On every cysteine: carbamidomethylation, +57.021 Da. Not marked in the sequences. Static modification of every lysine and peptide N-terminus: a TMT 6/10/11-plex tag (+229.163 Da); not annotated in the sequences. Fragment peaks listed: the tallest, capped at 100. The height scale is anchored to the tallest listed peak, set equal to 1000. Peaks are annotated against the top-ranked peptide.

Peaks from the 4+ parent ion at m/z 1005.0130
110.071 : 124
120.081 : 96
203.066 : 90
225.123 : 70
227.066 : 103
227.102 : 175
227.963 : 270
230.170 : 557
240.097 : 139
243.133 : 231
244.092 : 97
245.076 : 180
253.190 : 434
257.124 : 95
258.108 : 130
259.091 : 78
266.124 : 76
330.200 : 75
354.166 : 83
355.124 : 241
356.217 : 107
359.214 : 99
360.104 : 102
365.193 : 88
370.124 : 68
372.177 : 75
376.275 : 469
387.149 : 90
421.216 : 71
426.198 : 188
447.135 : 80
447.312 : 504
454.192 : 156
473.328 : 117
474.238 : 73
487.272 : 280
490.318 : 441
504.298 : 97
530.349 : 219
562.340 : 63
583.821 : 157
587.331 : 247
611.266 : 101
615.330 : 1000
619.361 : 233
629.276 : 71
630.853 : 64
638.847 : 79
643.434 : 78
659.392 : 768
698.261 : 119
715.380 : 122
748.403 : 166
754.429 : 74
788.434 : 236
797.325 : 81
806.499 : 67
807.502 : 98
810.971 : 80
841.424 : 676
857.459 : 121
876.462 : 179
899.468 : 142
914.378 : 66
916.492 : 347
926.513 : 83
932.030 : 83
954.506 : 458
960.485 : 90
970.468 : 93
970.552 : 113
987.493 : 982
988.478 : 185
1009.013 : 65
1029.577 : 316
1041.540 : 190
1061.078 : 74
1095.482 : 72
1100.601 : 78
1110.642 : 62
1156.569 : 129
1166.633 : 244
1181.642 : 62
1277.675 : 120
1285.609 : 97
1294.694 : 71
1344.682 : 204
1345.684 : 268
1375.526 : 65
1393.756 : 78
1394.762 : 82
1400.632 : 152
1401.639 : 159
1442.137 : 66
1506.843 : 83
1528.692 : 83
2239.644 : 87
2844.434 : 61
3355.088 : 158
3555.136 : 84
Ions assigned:
imm H: 110.071
int. SD: 203.066
int. EL-H2O: 225.123
int. DE-H2O: 227.066
int. PE: 227.102
whole tag: 230.170
int. QE-H2O: 240.097
int. EL: 243.133
int. DQ: 244.092
int. DE: 245.076
int. QQ: 257.124
int. QE: 258.108
int. EE: 259.091
int. QH: 266.124
y4 2+: 330.200
int. EEL-H2O: 354.166
int. LEL: 356.217
b1: 359.214
int. DED: 360.104
int. VQH: 365.193
int. EEL: 372.177
y1: 376.275
int. QEE: 387.149
int. SDED: 447.135
y2: 447.312
b2: 487.272
y3: 562.340
y8 2+: 583.821
a3: 587.331
b3: 615.330
y9-H2O 2+: 638.847
y4: 659.392
y5: 788.434
b5: 841.424
y6-NH3: 899.468
y6: 916.492
a6: 926.513
b6: 954.506
y7: 1029.577
b7: 1041.540
b8: 1156.569
y8: 1166.633
y9-NH3: 1277.675
b9: 1285.609
y9: 1294.694
y10: 1393.756
y10 isotope: 1394.762
b10: 1400.632
b10 isotope: 1401.639
y11: 1506.843
b11: 1528.692
y22-NH3: 2844.434
Proposed sequence: EQQPELSDEDQQLQEELELLVQHLQEPDAK
Reliability: 0.99
Mods: only the fixed ones
Molecular formula: C167[13C]8H280N42[15N]2O63
Calculated mass: 4016.0268 Da
Precursor error: -1.0 ppm
Explained intensity: 59%
Backbone bonds with an ion: 21 of 29
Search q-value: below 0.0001
Protein: 26S proteasome non-ATPase regulatory subunit 2 (Rpn1, Q9VW54)
Location: 38-67
Measured neutral mass: 4016.023 Da

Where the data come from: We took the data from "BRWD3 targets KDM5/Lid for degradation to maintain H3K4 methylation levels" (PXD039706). Taxonomy: Drosophila melanogaster. Sample conditions: material: embryos; time: 18-24 h after egg laying; extract: anti-HA immunoprecipitation; mixed conditions: BRWD3-HA IP and Oregon-R control IP, 3 replicates each. Protein digestion was performed with trypsin. Which instrument and fragmentation? Orbitrap Fusion and HCD.